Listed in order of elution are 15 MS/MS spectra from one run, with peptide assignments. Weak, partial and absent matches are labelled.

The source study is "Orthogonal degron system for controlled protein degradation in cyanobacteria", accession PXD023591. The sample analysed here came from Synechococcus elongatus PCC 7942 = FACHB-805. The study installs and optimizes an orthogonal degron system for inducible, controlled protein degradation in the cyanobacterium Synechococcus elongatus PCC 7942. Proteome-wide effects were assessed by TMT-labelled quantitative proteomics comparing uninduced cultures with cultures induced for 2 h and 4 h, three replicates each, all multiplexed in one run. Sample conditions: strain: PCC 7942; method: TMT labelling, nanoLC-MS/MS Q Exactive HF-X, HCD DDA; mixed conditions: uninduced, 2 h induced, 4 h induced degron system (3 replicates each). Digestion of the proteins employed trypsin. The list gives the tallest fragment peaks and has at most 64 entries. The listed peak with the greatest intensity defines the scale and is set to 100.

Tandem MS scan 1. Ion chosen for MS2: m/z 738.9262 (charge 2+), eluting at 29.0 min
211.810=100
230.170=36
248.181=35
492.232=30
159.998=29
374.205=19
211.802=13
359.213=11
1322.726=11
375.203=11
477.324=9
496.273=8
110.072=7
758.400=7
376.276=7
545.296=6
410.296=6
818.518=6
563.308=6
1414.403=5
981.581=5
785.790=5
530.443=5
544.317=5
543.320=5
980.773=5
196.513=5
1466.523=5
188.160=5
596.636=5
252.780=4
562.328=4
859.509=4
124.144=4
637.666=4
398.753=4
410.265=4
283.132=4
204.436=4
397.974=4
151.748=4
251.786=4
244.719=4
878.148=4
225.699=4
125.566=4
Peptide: (tmt)-EHYVIETK(tmt) [0.90]
Mods: a TMT 6/10/11-plex tag on the N-terminus and a TMT 6/10/11-plex tag on K8
Matched intensity: 20%
Residues whose order the peaks leave open: I5-E6
Peak annotations: 110.072 -> Imm-H, 230.170 -> intact tag, 359.213 -> b1, 376.276 -> y1, 477.324 -> y2, 496.273 -> b2, 758.400 -> b4, 818.518 -> y5, 981.581 -> y6

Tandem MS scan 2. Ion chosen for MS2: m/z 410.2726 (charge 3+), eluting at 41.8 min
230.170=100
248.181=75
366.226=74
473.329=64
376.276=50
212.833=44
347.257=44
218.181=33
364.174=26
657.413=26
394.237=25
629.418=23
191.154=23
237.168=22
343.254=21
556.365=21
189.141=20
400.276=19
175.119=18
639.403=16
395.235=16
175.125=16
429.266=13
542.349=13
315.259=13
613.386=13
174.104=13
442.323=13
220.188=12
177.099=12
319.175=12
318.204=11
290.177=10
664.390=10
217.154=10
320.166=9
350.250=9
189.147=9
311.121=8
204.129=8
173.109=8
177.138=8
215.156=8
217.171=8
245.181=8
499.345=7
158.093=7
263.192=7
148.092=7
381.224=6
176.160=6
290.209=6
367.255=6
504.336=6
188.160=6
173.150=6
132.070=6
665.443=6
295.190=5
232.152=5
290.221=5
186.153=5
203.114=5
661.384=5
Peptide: (tmt)-IVGGTVPK(tmt) [0.99]
Mods: a TMT 6/10/11-plex tag on the N-terminus and a TMT 6/10/11-plex tag on K8
Matched intensity: 33%
Species: Synechococcus elongatus
Residues whose order the peaks leave open: none
Peak annotations: 230.170 -> intact tag, 237.168 -> y2++, 315.259 -> a1, 343.254 -> b1, 376.276 -> y1, 442.323 -> b2, 473.329 -> y2, 499.345 -> b3, 556.365 -> b4, 629.418 -> a5, 639.403 -> b5-H2O, 657.413 -> b5

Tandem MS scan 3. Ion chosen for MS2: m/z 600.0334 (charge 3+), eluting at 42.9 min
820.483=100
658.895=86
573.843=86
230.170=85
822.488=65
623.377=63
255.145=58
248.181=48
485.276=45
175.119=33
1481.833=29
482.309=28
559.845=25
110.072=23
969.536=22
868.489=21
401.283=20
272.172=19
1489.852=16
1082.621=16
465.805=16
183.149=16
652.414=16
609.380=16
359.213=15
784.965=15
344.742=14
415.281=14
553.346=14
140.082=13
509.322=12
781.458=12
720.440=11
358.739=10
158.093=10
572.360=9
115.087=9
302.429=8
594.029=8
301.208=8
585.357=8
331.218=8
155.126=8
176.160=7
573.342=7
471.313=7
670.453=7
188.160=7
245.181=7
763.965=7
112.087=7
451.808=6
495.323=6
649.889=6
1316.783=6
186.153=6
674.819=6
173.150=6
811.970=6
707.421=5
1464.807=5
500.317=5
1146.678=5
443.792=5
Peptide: (tmt)-EK(tmt)LTSEVAPLPR [0.99]
Mods: a TMT 6/10/11-plex tag on the N-terminus and a TMT 6/10/11-plex tag on K2
Matched intensity: 58%
Residues whose order the peaks leave open: none
Peak annotations: 112.087 -> Imm-R-NH3, 158.093 -> y1-NH3, 175.119 -> y1, 230.170 -> intact tag, 255.145 -> y2-NH3, 272.172 -> y2, 331.218 -> a1, 358.739 -> b2++, 359.213 -> b1, 415.281 -> b3++, 465.805 -> b4++, 482.309 -> y4, 485.276 -> y9++, 500.317 -> b5-H2O++, 509.322 -> b5++, 553.346 -> y5, 573.843 -> b6++, 594.029 -> prec-H2O+++, 623.377 -> b7++, 649.889 -> b8-H2O++, 652.414 -> y6, 658.895 -> b8++, 707.421 -> b9++, 720.440 -> y11++, 763.965 -> b10++, 781.458 -> y7, 868.489 -> y8, 969.536 -> y9, 1082.621 -> y10, 1146.678 -> b6, 1316.783 -> b8

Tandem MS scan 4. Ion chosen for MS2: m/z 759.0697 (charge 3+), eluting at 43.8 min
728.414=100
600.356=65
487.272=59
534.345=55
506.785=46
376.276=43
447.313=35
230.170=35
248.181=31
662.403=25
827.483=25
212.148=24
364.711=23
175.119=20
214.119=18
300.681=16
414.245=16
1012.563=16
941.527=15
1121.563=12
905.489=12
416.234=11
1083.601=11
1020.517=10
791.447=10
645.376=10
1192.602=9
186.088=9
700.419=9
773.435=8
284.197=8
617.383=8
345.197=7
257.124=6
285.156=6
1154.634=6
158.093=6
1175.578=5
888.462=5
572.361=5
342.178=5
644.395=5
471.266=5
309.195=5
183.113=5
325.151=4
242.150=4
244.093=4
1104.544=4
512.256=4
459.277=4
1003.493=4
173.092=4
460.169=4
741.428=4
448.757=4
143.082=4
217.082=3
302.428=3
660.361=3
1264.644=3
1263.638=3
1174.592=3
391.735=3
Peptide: (tmt)-DAALQVNAAATDNEQSAK(tmt) [0.99]
Mods: a TMT 6/10/11-plex tag on the N-terminus and a TMT 6/10/11-plex tag on K18
Matched intensity: 75%
Species: Synechococcus elongatus
Residues whose order the peaks leave open: none
Peak annotations: 143.082 -> int(AA), 158.093 -> int(NA-CO), 173.092 -> int(AT), 186.088 -> int(NA), 214.119 -> int(VN), 217.082 -> int(TD), 230.170 -> intact tag, 242.150 -> int(LQ), 244.093 -> int(NE), 257.124 -> int(NAA), 285.156 -> int(VNA), 342.178 -> int(QVN), 345.197 -> b1, 376.276 -> y1, 416.234 -> b2, 447.313 -> y2, 459.277 -> a3, 460.169 -> int(TDNE), 487.272 -> b3, 534.345 -> y3, 572.361 -> a4, 600.356 -> b4, 644.395 -> y4-H2O, 645.376 -> y4-NH3, 662.403 -> y4, 700.419 -> a5, 728.414 -> b5, 773.435 -> y5-H2O, 791.447 -> y5, 827.483 -> b6, 888.462 -> y6-NH3, 905.489 -> y6, 941.527 -> b7, 1003.493 -> y7-NH3, 1012.563 -> b8, 1020.517 -> y7, 1083.601 -> b9, 1104.544 -> y8-NH3, 1121.563 -> y8, 1154.634 -> b10, 1174.592 -> y9-H2O, 1175.578 -> y9-NH3, 1192.602 -> y9, 1263.638 -> y10, 1264.644 -> y10 iso1

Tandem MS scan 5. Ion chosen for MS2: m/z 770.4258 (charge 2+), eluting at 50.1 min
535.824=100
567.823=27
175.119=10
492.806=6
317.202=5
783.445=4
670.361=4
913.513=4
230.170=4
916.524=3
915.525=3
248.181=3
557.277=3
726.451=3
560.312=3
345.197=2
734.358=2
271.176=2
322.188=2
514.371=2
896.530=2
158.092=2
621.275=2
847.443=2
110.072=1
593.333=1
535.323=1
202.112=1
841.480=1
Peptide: (tmt)-SLRDMSWFLR [0.60]
Peak annotations: 158.092 -> y1-NH3, 175.119 -> y1, 230.170 -> intact tag, 271.176 -> y2-NH3, 317.202 -> b1

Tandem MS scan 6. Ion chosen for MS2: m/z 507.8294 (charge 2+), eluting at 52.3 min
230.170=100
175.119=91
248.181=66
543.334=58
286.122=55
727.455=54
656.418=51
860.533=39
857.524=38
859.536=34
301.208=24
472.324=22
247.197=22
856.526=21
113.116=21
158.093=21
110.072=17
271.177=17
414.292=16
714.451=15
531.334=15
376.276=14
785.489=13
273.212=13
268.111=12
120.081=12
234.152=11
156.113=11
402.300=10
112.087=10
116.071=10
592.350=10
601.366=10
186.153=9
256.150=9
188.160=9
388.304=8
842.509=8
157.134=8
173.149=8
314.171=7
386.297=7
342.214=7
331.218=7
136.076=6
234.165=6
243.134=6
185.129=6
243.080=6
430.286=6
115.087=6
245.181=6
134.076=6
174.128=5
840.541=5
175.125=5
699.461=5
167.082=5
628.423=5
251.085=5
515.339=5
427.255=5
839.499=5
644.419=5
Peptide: (tmt)-AIELALR [0.99]
Mods: a TMT 6/10/11-plex tag on the N-terminus
Matched intensity: 49%
Species: Synechococcus elongatus
Residues whose order the peaks leave open: none
Peak annotations: 112.087 -> Imm-R-NH3, 158.093 -> y1-NH3, 175.119 -> y1, 230.170 -> intact tag, 271.177 -> y2-NH3, 273.212 -> a1, 301.208 -> b1, 314.171 -> int(ELA), 342.214 -> y3-NH3, 386.297 -> a2, 414.292 -> b2, 427.255 -> int(IELA), 472.324 -> y4, 515.339 -> a3, 543.334 -> b3, 601.366 -> y5, 628.423 -> a4, 656.418 -> b4, 699.461 -> a5, 714.451 -> y6, 727.455 -> b5, 840.541 -> b6

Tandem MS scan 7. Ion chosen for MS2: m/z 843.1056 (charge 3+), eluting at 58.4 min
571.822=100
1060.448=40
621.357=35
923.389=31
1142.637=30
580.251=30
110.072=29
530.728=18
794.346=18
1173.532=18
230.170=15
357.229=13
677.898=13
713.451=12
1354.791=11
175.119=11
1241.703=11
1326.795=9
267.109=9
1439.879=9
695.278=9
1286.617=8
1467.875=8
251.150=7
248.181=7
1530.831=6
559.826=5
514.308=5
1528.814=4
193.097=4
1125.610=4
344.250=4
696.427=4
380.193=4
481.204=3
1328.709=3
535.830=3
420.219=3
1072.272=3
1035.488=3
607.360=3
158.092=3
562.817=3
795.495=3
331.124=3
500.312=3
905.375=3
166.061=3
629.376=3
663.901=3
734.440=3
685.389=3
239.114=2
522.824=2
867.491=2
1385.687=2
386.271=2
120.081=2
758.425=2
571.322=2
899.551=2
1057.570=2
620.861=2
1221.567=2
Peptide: (tmt)-RLVDVSQDVIIHEVDC(cam)GTSR [0.99]
Mods: a TMT 6/10/11-plex tag on the N-terminus and carbamidomethylation on C16
Matched intensity: 88%
Residues whose order the peaks leave open: L2-D4, V5-S6, G17-S19
Peak annotations: 110.072 -> Imm-H, 158.092 -> y1-NH3, 175.119 -> y1, 230.170 -> intact tag, 239.114 -> int(HE-CO), 251.150 -> int(IH), 267.109 -> int(HE), 331.124 -> int(SQD), 357.229 -> b4++, 380.193 -> int(IHE), 386.271 -> b1, 420.219 -> y4, 481.204 -> int(HEVD), 514.308 -> b7++, 530.728 -> y9++, 562.817 -> b8-H2O++, 571.822 -> b8++, 580.251 -> y5, 621.357 -> b9++, 677.898 -> b10++, 695.278 -> y6, 696.427 -> b4-NH3, 713.451 -> b4, 734.440 -> b11++, 794.346 -> y7, 795.495 -> b5-NH3, 867.491 -> b13++, 899.551 -> b6, 905.375 -> y8-H2O, 923.389 -> y8, 1060.448 -> y9, 1125.610 -> b8-NH3, 1142.637 -> b8, 1173.532 -> y10, 1241.703 -> b9, 1286.617 -> y11, 1326.795 -> a10, 1354.791 -> b10, 1385.687 -> y12, 1439.879 -> a11, 1467.875 -> b11

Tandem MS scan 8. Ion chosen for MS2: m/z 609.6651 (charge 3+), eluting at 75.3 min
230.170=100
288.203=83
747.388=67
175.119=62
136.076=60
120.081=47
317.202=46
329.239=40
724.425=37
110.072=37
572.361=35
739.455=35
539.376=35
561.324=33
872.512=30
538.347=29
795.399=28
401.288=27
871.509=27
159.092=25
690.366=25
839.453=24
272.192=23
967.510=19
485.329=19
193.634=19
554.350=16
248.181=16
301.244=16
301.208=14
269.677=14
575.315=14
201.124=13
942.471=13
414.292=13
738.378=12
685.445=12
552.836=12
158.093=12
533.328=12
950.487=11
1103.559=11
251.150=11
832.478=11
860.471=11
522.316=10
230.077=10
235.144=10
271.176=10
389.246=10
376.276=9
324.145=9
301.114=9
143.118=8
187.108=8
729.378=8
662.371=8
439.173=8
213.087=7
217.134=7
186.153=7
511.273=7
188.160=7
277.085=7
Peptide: (tmt)-SPFEGLQDWHLLR [0.99]
Mods: a TMT 6/10/11-plex tag on the N-terminus
Matched intensity: 56%
Species: Synechococcus elongatus
Residues whose order the peaks leave open: P2-F3
Peak annotations: 110.072 -> Imm-H, 120.081 -> Imm-F, 158.093 -> y1-NH3, 159.092 -> Imm-W, 175.119 -> y1, 230.170 -> intact tag, 251.150 -> int(HL), 269.677 -> y4++, 271.176 -> y2-NH3, 288.203 -> y2, 317.202 -> b1, 324.145 -> int(WH), 401.288 -> y3, 439.173 -> int(DWH), 533.328 -> a3, 538.347 -> y4, 561.324 -> b3, 662.371 -> a4, 690.366 -> b4, 724.425 -> y5, 729.378 -> b5-H2O, 747.388 -> b5, 832.478 -> a6, 839.453 -> y6, 860.471 -> b6, 950.487 -> y7-NH3, 967.510 -> y7, 1103.559 -> b8

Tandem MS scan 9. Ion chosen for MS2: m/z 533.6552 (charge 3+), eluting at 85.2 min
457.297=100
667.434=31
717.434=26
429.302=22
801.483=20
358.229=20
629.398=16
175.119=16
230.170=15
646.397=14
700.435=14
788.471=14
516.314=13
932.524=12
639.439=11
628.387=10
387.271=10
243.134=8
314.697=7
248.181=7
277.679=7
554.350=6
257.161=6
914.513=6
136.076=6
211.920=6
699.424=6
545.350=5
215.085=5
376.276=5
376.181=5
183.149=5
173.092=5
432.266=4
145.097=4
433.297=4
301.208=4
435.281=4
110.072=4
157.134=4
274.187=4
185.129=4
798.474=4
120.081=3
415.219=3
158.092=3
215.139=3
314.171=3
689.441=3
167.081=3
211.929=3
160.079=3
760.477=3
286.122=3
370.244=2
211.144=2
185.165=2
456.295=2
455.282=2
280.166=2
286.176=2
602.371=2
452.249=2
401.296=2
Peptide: (tmt)-AGVPIMTALEIVR [0.99]
Mods: a TMT 6/10/11-plex tag on the N-terminus
Matched intensity: 68%
Residues whose order the peaks leave open: none
Peak annotations: 145.097 -> int(TA-CO), 157.134 -> int(AL-CO), 158.092 -> y1-NH3, 173.092 -> int(TA), 175.119 -> y1, 183.149 -> int(PI-CO), 185.129 -> int(AL), 211.144 -> int(PI), 215.139 -> int(LE-CO), 230.170 -> intact tag, 243.134 -> int(LE), 257.161 -> y2-NH3, 274.187 -> y2, 286.176 -> int(TAL), 301.208 -> b1, 314.171 -> int(ALE), 358.229 -> b2, 370.244 -> y3-NH3, 387.271 -> y3, 415.219 -> int(TALE), 429.302 -> a3, 457.297 -> b3, 516.314 -> y4, 554.350 -> b4, 629.398 -> y5, 639.439 -> a5, 667.434 -> b5, 700.435 -> y6, 798.474 -> b6, 801.483 -> y7, 914.513 -> y8-H2O, 932.524 -> y8

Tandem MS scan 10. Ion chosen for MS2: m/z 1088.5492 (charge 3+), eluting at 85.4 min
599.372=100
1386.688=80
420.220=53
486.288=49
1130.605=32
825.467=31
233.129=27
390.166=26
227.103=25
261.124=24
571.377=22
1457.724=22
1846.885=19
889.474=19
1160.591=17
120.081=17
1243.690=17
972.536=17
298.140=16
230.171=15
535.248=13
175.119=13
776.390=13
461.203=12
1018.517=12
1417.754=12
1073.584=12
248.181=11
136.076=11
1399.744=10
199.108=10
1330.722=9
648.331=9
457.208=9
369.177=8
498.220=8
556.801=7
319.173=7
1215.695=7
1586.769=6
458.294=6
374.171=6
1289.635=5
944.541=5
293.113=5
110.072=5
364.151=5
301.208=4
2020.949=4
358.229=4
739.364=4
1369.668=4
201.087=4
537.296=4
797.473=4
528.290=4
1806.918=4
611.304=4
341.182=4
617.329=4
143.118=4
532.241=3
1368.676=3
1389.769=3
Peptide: (tmt)-AGQIPEFTGISSPYEAPEAAELQIDTGSR [0.99]
Mods: a TMT 6/10/11-plex tag on the N-terminus
Matched intensity: 94%
Species: Synechococcus elongatus
Residues whose order the peaks leave open: P5-E6, P13-Y14, G27-S28
Peak annotations: 120.081 -> Imm-F, 136.076 -> Imm-Y, 175.119 -> y1, 199.108 -> int(PE-CO), 201.087 -> int(EA), 227.103 -> int(PE), 230.171 -> intact tag, 233.129 -> int(PY-CO), 261.124 -> int(PY), 293.113 -> int(YE), 298.140 -> int(EAP), 301.208 -> b1, 319.173 -> y3, 358.229 -> b2, 364.151 -> int(YEA), 369.177 -> int(APEA), 374.171 -> int(PEF), 390.166 -> int(PYE), 420.220 -> y4, 458.294 -> a3, 461.203 -> int(PYEA), 486.288 -> b3, 498.220 -> int(PEAAE), 532.241 -> int(PEFTG), 535.248 -> y5, 571.377 -> a4, 599.372 -> b4, 611.304 -> int(PEAAEL), 648.331 -> y6, 776.390 -> y7, 797.473 -> a6, 825.467 -> b6, 889.474 -> y8, 944.541 -> a7, 972.536 -> b7, 1018.517 -> y9, 1073.584 -> b8, 1130.605 -> b9, 1160.591 -> y11, 1215.695 -> a10, 1243.690 -> b10, 1289.635 -> y12, 1330.722 -> b11, 1368.676 -> y13-H2O, 1369.668 -> y13-NH3, 1386.688 -> y13, 1399.744 -> b12-H2O, 1417.754 -> b12, 1457.724 -> y14, 1586.769 -> y15, 1806.918 -> b15, 1846.885 -> y17, 2020.949 -> y19

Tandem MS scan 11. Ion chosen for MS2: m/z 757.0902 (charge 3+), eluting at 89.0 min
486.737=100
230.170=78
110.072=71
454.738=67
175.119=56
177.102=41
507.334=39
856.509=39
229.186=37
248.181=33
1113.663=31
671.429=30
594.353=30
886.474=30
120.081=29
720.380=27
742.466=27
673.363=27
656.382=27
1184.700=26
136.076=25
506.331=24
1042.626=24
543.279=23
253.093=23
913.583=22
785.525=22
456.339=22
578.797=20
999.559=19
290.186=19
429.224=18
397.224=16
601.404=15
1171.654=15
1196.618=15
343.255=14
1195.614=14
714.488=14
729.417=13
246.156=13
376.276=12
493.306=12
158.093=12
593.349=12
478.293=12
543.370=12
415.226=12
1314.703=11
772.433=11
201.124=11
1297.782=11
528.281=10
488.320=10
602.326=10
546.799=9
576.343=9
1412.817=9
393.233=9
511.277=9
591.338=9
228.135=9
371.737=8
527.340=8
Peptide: (tmt)-TM(ox)LEHDLAAEQAILSLLR [0.99]
Mods: a TMT 6/10/11-plex tag on the N-terminus and oxidation on M2
Matched intensity: 43%
Species: Synechococcus elongatus
Residues whose order the peaks leave open: T1-L3, S15-L17
Peak annotations: 110.072 -> Imm-H, 158.093 -> y1-NH3, 175.119 -> y1, 230.170 -> intact tag, 429.224 -> b5++, 486.737 -> b6++, 488.320 -> y4, 527.340 -> b3-CH4SO, 543.279 -> b7++, 578.797 -> b8++, 591.338 -> b3, 601.404 -> y5, 656.382 -> b4-CH4SO, 714.488 -> y6, 720.380 -> b4, 785.525 -> y7, 913.583 -> y8, 1042.626 -> y9, 1113.663 -> y10, 1184.700 -> y11, 1297.782 -> y12, 1412.817 -> y13
Looks chimeric with: (tmt)-LISQANVTDVLNVAVQEAR (3+), giving 246.156 -> y2, 456.339 -> b2, 543.370 -> b3, 602.326 -> y5, 671.429 -> b4, 673.363 -> y6, 742.466 -> b5, 772.433 -> y7, 856.509 -> b6, 886.474 -> y8, 999.559 -> y9, 1171.654 -> b9, 1314.703 -> y12

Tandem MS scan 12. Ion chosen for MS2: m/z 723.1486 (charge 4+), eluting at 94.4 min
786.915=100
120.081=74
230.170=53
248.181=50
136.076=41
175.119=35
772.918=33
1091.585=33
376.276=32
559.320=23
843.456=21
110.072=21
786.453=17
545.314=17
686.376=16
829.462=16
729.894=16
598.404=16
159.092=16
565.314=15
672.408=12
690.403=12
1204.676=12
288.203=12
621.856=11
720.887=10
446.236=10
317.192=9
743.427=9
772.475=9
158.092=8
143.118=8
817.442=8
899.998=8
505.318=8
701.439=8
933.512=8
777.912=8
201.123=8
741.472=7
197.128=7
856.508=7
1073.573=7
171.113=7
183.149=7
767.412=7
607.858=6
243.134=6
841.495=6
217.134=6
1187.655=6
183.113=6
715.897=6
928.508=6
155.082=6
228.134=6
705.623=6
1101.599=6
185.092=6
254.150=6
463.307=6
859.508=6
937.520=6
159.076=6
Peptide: (tmt)-SIDSPRPFIESNILGTFNLLEAAR [0.99]
Mods: a TMT 6/10/11-plex tag on the N-terminus
Matched intensity: 58%
Species: Synechococcus elongatus
Residues whose order the peaks leave open: S1-D3, S4-F8
Peak annotations: 120.081 -> Imm-F, 143.118 -> int(LG-CO), 158.092 -> y1-NH3, 159.076 -> int(GT), 171.113 -> int(LG), 175.119 -> y1, 185.092 -> int(SP), 228.134 -> int(NI), 230.170 -> intact tag, 243.134 -> int(IE), 317.192 -> y3, 446.236 -> y4, 545.314 -> b3, 559.320 -> y5, 565.314 -> b8++, 621.856 -> b9++, 672.408 -> y6, 686.376 -> b10++, 720.887 -> b11-H2O++, 729.894 -> b11++, 777.912 -> b12-H2O++, 786.453 -> y7, 786.915 -> b12++, 843.456 -> b13++, 899.998 -> b14++, 928.508 -> b15++, 933.512 -> y8, 1073.573 -> y10-H2O, 1091.585 -> y10, 1204.676 -> y11

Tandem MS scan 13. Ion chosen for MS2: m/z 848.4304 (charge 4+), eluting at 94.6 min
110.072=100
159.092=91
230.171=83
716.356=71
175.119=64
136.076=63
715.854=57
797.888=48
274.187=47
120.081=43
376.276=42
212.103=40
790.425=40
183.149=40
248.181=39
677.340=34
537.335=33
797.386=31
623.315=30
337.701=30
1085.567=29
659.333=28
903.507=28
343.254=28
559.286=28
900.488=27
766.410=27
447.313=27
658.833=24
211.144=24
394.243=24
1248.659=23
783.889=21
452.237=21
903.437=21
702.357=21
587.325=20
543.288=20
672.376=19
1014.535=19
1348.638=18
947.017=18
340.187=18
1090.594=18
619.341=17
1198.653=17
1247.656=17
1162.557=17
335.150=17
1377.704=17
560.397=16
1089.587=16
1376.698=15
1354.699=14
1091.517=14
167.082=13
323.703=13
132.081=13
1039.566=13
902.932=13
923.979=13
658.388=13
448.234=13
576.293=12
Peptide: (tmt)-FNQFHVDQANYPNPLEGTWLLTQLC(cam)R [0.99]
Mods: a TMT 6/10/11-plex tag on the N-terminus and carbamidomethylation on C25
Matched intensity: 66%
Species: Synechococcus elongatus
Residues whose order the peaks leave open: F1-Q3, V6-D7, P12-N13, P14-L15, G17-T18
Peak annotations: 110.072 -> Imm-H, 120.081 -> Imm-F, 136.076 -> Imm-Y, 159.092 -> Imm-W, 175.119 -> y1, 183.149 -> int(PL-CO), 211.144 -> int(PL), 212.103 -> int(PN), 230.171 -> intact tag, 335.150 -> y2, 340.187 -> int(PLE), 448.234 -> y3, 452.237 -> b5++, 559.286 -> b7++, 576.293 -> y4, 619.341 -> b3, 623.315 -> b8++, 658.833 -> b9++, 659.333 -> y5-H2O, 677.340 -> y5, 715.854 -> b10++, 716.356 -> b10++ iso1, 766.410 -> b4, 790.425 -> y6, 797.386 -> b11++, 797.888 -> b11++ iso1, 902.932 -> b13++, 903.437 -> b13++ iso1, 903.507 -> y7, 1089.587 -> y8, 1090.594 -> y8 iso1, 1247.656 -> y10, 1248.659 -> y10 iso1, 1376.698 -> y11, 1377.704 -> y11 iso1

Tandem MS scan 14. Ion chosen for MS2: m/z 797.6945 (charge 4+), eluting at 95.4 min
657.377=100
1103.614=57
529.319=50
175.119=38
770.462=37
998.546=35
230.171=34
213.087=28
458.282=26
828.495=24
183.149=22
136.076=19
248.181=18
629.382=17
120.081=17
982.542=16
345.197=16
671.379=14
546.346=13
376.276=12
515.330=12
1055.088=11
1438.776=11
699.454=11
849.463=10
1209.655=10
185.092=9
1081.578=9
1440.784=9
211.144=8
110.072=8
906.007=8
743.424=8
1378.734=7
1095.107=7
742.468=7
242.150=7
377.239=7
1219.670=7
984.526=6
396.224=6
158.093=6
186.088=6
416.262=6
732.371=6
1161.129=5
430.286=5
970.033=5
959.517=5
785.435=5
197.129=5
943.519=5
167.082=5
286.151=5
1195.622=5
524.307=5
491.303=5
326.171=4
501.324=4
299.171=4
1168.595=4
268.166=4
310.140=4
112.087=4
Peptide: (tmt)-DLAQLPDPLGQIQIDRELDEGLILQR [0.99]
Mods: a TMT 6/10/11-plex tag on the N-terminus
Matched intensity: 79%
Species: Synechococcus elongatus
Residues whose order the peaks leave open: I14-D15, R16-L18, G21-I23, L24-Q25
Peak annotations: 112.087 -> Imm-R-NH3, 158.093 -> y1-NH3, 175.119 -> y1, 183.149 -> int(LP-CO), 185.092 -> int(PD-CO), 186.088 -> int(GQ), 211.144 -> int(LP), 213.087 -> int(PD), 230.171 -> intact tag, 242.150 -> int(QL), 268.166 -> int(PLG), 286.151 -> y2-NH3, 299.171 -> int(LGQ), 310.140 -> int(PDP), 326.171 -> int(LPD), 345.197 -> b1, 396.224 -> int(PLGQ), 416.262 -> y3, 430.286 -> a2, 458.282 -> b2, 501.324 -> a3, 529.319 -> b3, 629.382 -> a4, 657.377 -> b4, 671.379 -> y11++, 699.454 -> y6, 742.468 -> a5, 770.462 -> b5, 785.435 -> y13++, 828.495 -> y7, 849.463 -> y14++, 906.007 -> y15++, 943.519 -> y8, 970.033 -> y16++, 982.542 -> b7, 998.546 -> y17++, 1055.088 -> y18++, 1095.107 -> y19-NH3++, 1103.614 -> y19++, 1161.129 -> y20++, 1209.655 -> y21++, 1438.776 -> y12-H2O

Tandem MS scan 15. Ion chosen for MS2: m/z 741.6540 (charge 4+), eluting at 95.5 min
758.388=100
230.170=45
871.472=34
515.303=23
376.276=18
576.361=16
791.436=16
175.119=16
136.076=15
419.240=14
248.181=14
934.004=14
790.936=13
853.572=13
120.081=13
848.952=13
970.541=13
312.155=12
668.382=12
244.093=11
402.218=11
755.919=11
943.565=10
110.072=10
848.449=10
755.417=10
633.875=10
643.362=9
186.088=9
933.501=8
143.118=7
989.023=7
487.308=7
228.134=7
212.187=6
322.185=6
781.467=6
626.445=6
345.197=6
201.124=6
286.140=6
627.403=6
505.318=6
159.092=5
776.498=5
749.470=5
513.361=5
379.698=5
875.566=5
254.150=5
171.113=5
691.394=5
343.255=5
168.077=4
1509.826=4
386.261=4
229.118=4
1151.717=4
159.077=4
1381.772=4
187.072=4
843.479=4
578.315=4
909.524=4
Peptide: (tmt)-DGLQDLVQGLDAGADDYLVK(tmt)PFR [0.99]
Mods: a TMT 6/10/11-plex tag on the N-terminus and a TMT 6/10/11-plex tag on K20
Matched intensity: 76%
Residues whose order the peaks leave open: G9-L10, G13-A14, Y17-L18
Peak annotations: 120.081 -> Imm-F, 136.076 -> Imm-Y, 143.118 -> int(GL-CO), 159.077 -> int(DA-CO), 171.113 -> int(GL), 175.119 -> y1, 186.088 -> int(QG), 187.072 -> int(DA), 201.124 -> int(DL-CO), 228.134 -> int(VQ), 229.118 -> int(DL), 230.170 -> intact tag, 244.093 -> int(QD), 286.140 -> int(GLD), 322.185 -> y2, 345.197 -> b1, 402.218 -> b2, 419.240 -> y3, 487.308 -> a3, 515.303 -> b3, 576.361 -> y7++, 633.875 -> y8++, 643.362 -> b4, 691.394 -> y9++, 755.417 -> y11++, 755.919 -> y11++ iso1, 758.388 -> b5, 776.498 -> y4, 790.936 -> y12++, 791.436 -> y12++ iso1, 843.479 -> a6, 848.449 -> y13++, 848.952 -> y13++ iso1, 871.472 -> b6, 875.566 -> y5, 933.501 -> y15++, 934.004 -> y15++ iso1, 970.541 -> b7, 989.023 -> y16-NH3++, 1151.717 -> y7, 1381.772 -> y9, 1509.826 -> y11